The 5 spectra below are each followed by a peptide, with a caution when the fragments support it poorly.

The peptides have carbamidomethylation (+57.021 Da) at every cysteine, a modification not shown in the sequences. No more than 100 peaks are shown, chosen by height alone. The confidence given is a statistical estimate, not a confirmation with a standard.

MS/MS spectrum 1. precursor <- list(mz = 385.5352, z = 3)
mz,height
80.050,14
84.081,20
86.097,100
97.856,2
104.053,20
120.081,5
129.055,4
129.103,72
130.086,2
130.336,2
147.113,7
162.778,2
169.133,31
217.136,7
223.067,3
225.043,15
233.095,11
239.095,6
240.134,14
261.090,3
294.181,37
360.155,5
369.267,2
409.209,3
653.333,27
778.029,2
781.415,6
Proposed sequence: LMEKPFDFK
ID confidence: almost certain
Other possibilities: none
Elemental formula: C55H83N11O14S
Calculated monoisotopic mass: 1153.5842 Da
Error: -0.3 ppm
From protein: Putative Sm-like ribonucleoprotein, core (Modular protein) (NVIE_022540, A0A060HMY4)
Protein positions: 133-141
Peak annotations: 84.081: imm. K-NH3, 86.097: imm. L/I, 104.053: imm. M, 120.081: imm. F, 129.103: y1-H2O, 130.086: y1-NH3, 147.113: y1, 217.136: a2, 233.095: internal-ME-CO, 261.090: internal-ME, 294.181: y2, 360.155: internal-PFD, 409.209: y3, 653.333: y5

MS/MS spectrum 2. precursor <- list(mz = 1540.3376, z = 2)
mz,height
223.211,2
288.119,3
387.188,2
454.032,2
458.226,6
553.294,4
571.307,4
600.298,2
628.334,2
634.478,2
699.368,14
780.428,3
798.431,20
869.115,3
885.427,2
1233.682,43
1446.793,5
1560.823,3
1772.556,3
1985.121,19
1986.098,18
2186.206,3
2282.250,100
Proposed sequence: AVSEALQVPAEPLTINGGVPFLSSGIVANTK
ID confidence: highly likely
Other possibilities: none
Elemental formula: C138H227N35O44
Calculated monoisotopic mass: 3078.6601 Da
Error: +0.2 ppm
From protein: Translation initiation factor 6 (eIF-6, A0A060HTC3)
Protein positions: 169-199
Peak annotations: 288.119: internal-SEA, 387.188: b4, 458.226: b5, 553.294: b6-H2O, 571.307: b6, 699.368: b7, 780.428: b8-H2O, 798.431: b8, 1233.682: y12, 1446.793: y15, 1560.823: y16, 1985.121: y20, 2186.206: b22-H2O, 2282.250: y23

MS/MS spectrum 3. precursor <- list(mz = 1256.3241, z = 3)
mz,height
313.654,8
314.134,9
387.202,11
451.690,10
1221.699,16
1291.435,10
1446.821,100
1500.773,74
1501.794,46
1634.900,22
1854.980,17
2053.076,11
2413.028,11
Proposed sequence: VFSAVAQAGADRVDIPDTVGYSTPQYITELVKEVK
ID confidence: about even
Other possibilities: none
Peak annotations: 314.134: internal-PDT, 387.202: b4-H2O, 1221.699: y10, 1446.821: y12, 1500.773: b15, 1634.900: y14, 1854.980: y16

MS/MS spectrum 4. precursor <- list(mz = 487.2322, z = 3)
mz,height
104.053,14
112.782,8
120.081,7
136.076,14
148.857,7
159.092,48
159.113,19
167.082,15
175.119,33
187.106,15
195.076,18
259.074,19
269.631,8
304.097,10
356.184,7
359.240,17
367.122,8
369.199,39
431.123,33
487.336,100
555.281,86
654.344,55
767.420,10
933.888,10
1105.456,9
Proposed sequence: EM[Oxidation]DGMIIVWGHR
ID confidence: highly likely
Other possibilities: none
Elemental formula: C63H98N18O18S2
Calculated monoisotopic mass: 1458.6748 Da
Error: -0.0 ppm
From protein: Uncharacterized protein (NVIE_010650, A0A060HNZ6)
Protein positions: 121-132
Peak annotations: 104.053: imm. M, 159.092: imm. W, 175.119: y1, 259.074: b2-H2O, 269.631: y4-NH3^2, 304.097: internal-DGM, 369.199: y3, 431.123: b4-H2O, 555.281: y4, 654.344: y5, 767.420: y6

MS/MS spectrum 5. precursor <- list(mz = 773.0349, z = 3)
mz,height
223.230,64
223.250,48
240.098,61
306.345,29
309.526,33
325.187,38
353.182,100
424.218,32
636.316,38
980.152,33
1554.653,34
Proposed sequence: [Gln->pyro-Glu]-QQIAMQMEQVQQQVNMMLR
ID confidence: about even
Other possibilities: none
Peak annotations: 240.098: b2, 325.187: a3, 353.182: b3, 424.218: b4

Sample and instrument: The sample was obtained from Nitrososphaera viennensis EN76. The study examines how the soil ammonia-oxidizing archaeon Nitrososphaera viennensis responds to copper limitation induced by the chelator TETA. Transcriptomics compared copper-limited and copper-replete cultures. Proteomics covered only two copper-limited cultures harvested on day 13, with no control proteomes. The protease used was trypsin. The spectra were recorded on Q Exactive Plus. Fragments with a clear isotope pattern were recalculated as singly charged ions.